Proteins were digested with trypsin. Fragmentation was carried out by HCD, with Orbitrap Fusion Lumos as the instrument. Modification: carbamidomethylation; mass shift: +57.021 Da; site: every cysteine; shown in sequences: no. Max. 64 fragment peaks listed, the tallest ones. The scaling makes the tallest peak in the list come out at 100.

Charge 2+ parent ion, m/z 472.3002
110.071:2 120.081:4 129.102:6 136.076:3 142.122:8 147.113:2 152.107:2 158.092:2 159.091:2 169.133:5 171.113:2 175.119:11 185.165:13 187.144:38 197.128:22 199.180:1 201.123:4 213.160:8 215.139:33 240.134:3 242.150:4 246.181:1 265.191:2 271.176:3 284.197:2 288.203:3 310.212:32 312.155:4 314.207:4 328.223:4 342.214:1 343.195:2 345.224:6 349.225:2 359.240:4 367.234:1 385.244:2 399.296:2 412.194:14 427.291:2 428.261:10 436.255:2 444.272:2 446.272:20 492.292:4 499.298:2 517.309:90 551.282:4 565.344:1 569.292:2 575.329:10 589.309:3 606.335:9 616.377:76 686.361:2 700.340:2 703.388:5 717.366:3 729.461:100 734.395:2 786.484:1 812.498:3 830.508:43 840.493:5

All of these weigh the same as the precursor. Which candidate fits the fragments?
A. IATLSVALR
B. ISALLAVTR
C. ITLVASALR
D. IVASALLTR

C
b and y ion matches: 4 for A, 5 for B, 11 for C and 4 for D.

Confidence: very strong
Explained peaks: 158.09 [y1-17]; 171.11 [internal VA]; 175.12 [y1]; 185.17 [internal LV-28]; 187.14 [a2]; 197.13 [b2-18]; 213.16 [internal LV]; 215.14 [b2]; 271.18 [y2-17]; 284.20 [internal LVA]; 288.20 [y2]; 310.21 [b3-18]; 314.21 [internal TLV]; 328.22 [b3]; 342.21 [y3-17]; 343.20 [internal ASAL]; 359.24 [y3]; 385.24 [internal TLVA]; 399.30 [a4]; 427.29 [b4]; 428.26 [y4-18]; 446.27 [y4]; 499.30 [y5-18]; 517.31 [y5]; 616.38 [y6]; 729.46 [y7]; 812.50 [y8-18]; 830.51 [y8]